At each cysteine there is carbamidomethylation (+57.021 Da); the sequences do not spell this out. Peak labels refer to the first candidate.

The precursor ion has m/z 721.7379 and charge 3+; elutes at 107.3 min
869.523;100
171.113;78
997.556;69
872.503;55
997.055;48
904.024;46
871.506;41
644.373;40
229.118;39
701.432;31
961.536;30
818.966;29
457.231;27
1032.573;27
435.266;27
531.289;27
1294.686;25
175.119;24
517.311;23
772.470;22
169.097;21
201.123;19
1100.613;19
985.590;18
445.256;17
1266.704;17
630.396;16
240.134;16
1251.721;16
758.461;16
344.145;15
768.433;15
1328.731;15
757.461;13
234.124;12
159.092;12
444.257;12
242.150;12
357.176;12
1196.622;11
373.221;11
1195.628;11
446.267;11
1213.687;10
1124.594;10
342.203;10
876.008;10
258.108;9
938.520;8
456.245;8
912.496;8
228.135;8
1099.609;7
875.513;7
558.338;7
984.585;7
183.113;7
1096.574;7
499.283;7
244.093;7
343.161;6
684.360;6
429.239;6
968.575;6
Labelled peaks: 175.119 y1 +R, 446.267 y4 +SAL, 517.311 y5 +A, 630.396 y6 +L, 701.432 y7 +A, 772.470 y8 +A, 869.523 y9 +P, 435.266 y9++, 1251.721 y12 +PWV, 818.966 y15++ +TQR, 875.513 y16++ +L, 904.024 y17++ +G, 961.536 y18++ +D, 997.055 y19++ +A, 1032.573 y20++ +A, 171.113 b2 +VA, 242.150 b3 +A, 357.176 b4 +D, 912.496 b9, 1195.628 b11 +PW, 1294.686 b12 +V, 938.520 b19++, 1266.704 a12, 169.097 internal-PA, 240.134 internal-PAA, 244.093 internal-ADG, 258.108 internal-AAD, 159.092 imm(W), 876.008 y16++ iso1, 997.556 y19++ iso1, 1196.622 b11 iso1
Possible sequences:
1) VAADGLTQRPWVPAALASALR, 0.99
Mods: none | Monoisotopic mass: 2162.1960 Da | Precursor error: -1.9 ppm | Intensity explained: 60% | Bonds covered: 16 of 20 | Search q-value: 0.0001 | From protein: Krueppel homolog 2 (A0A8R2AL93) | Location: 219-239 | Protein's organism: Bombyx mori | Residues whose order the peaks leave open: T7-R9, P10-W11, S18-A19

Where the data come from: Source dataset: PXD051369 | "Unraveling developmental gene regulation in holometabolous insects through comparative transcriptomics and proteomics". Organism of origin: Bombyx mori. The digesting enzyme was trypsin. The peptide ions were fragmented by HCD; the mass spectrometer was Orbitrap Exploris 480.